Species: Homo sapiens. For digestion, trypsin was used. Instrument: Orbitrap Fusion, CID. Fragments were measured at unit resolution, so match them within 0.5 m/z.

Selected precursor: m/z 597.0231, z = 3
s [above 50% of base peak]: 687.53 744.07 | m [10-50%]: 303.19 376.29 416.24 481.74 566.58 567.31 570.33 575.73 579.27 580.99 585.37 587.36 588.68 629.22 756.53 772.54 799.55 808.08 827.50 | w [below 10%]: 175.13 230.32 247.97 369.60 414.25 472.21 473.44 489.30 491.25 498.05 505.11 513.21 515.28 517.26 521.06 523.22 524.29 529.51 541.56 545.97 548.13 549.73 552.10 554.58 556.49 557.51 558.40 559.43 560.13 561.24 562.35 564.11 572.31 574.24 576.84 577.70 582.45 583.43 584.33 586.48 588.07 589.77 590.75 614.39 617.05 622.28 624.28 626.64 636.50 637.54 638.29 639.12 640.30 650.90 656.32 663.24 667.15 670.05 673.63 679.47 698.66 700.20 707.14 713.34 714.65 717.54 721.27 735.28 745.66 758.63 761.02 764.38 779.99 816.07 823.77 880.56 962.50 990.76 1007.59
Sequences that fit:
  [+229.1629]-NLLSVAYK[+42.0106]NVIGAR - 99%
Theoretical neutral mass: 1788.0461 Da | Mass error: +0.8 ppm | Matched intensity: 41% | Protein match: 14-3-3 protein epsilon (YWHAE, P62258) | Residues: 43-56 | Protein's organism: Homo sapiens | Precursor neutral mass: 1788.047 Da | Order taken from the database: N1-L3, Y7-K8
Identified fragments: 175.13 y1 | 303.19 y3 | 416.24 y4 | 515.28 y5 | 962.50 y8 | 481.74 y8++ | 517.26 y9++ | 567.31 y10++ | 570.33 b3 | 756.53 b5 | 827.50 b6 | 580.99 b8++ | 687.53 b10++ | 744.07 b11++ | 772.54 b12++ | 808.08 b13++